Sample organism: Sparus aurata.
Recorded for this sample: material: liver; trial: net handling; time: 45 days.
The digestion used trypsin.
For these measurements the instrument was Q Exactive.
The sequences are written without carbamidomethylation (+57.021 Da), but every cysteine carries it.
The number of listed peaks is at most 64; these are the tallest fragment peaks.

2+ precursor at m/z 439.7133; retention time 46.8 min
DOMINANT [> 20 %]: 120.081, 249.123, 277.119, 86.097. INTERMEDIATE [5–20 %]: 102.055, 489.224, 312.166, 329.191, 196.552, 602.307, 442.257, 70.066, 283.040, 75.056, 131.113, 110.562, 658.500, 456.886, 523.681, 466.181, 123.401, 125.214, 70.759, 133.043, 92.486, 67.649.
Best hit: FELCPGR
Confidence: very high
Other contenders: none close
Theoretical neutral mass: 877.4116 Da | Bond coverage: 3 of 6 | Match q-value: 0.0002 | Protein match: N-acetylneuraminate-9-phosphate synthase (NANS, A0A671UX62) | Residues: 5-11 | Taxon: Sparus aurata | Precursor neutral mass: 877.412 Da
Assigned peaks:
120.081 → immonium F
249.123 → a2
277.119 → b2
86.097 → immonium L/I
102.055 → immonium E
489.224 → y4
312.166 → y3-NH3
329.191 → y3
602.307 → y5
70.066 → immonium P
133.043 → immonium C(cam)